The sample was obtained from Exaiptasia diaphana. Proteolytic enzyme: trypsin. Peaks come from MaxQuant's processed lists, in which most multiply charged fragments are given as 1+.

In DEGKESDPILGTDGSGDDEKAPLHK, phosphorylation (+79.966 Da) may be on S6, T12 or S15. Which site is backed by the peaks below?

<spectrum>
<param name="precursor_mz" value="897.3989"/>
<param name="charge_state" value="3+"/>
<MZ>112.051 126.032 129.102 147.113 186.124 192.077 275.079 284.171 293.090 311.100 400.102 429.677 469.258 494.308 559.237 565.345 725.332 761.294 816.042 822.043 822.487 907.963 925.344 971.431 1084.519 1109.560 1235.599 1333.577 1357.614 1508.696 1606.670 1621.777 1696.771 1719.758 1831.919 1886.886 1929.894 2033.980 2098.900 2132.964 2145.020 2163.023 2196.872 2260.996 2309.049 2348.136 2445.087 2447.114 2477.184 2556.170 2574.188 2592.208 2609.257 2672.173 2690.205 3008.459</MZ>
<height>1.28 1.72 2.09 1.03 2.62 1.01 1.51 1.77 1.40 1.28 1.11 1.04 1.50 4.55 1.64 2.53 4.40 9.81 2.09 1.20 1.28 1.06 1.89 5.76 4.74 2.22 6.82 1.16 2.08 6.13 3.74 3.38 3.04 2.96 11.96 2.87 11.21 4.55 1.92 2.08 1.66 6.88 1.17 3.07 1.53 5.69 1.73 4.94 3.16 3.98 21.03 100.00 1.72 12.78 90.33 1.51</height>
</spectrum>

Supporting ion data: y12 at 1333.577 and b13 at 1357.614. Fit: S15, not T12. What is seen for b7 at 761.294, b9 at 971.431 and y18 at 1929.894 fits S15 and does not fit S6. So it is S15: DEGKESDPILGTDGS[+79.9663]GDDEKAPLHK.

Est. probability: 99%
Interpreted peaks:
129.102 → y1-H2O
147.113 → y1
284.171 → y2
429.677 → b8++
469.258 → y8++
494.308 → y4
559.237 → b5
565.345 → y5
761.294 → b7
816.042 → y23+++
822.487 → y7
971.431 → b9
1084.519 → b10
1109.560 → y10
1235.599 → y12-H3PO4
1333.577 → y12
1357.614 → b13
1508.696 → y15-H3PO4
1606.670 → y15
1621.777 → y16-H3PO4
1719.758 → y16
1831.919 → y18-H3PO4
1929.894 → y18
2033.980 → y20-H3PO4
2098.900 → b21-H3PO4
2163.023 → y21-H3PO4
2196.872 → b21
2260.996 → y21
2309.049 → b23-H3PO4
2348.136 → y23-H3PO4
2477.184 → y24-H3PO4